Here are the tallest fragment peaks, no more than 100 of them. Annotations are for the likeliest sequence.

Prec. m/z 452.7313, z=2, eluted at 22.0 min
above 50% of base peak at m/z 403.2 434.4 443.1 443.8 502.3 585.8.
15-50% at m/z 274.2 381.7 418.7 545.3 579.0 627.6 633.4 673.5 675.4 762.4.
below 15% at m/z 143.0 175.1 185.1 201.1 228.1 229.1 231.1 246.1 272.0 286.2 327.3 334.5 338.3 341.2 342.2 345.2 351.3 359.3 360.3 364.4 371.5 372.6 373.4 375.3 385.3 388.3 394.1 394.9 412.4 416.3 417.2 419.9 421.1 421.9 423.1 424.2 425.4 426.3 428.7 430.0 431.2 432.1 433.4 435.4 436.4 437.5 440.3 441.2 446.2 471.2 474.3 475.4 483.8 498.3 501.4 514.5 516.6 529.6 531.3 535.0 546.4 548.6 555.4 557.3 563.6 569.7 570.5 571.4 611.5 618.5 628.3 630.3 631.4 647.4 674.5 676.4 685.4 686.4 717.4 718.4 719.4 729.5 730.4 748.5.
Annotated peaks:
m/z 175.1: y(1) +R
m/z 274.2: y(2) +V
m/z 502.3: y(4) +VE
m/z 633.4: y(5) +M
m/z 762.4: y(6) +E
m/z 381.7: y(6) 2+
m/z 143.0: b(2) +AA
m/z 272.0: b(3) +E
m/z 631.4: b(6) +MVE
m/z 730.4: b(7) +V
m/z 403.2: y(3) or b(4)
m/z 443.8: precursor-H2O 2+
Top hit: AAEMVEVR [very high, 99%]
Calculated monoisotopic mass: 903.4484 Da
Precursor mass error: -0.4 ppm
Backbone bonds with an ion: 5 of 7
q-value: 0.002
Measured neutral mass: 903.448 Da
Specificity: one end was not made by the enzyme

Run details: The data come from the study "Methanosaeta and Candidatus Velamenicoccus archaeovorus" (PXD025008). Experimental condition: run type: fraction series; organism: Methanosaeta and Candidatus Velamenicoccus archaeovorus (enrichment culture); material: cells; medium: methanogenic medium with limonene as carbon source; fraction: gel slice 10. The protease used was trypsin. Peptides were fragmented with CID and the spectra were recorded on LTQ Orbitrap Velos. Fragment masses are of low resolution, good to about 0.5 m/z.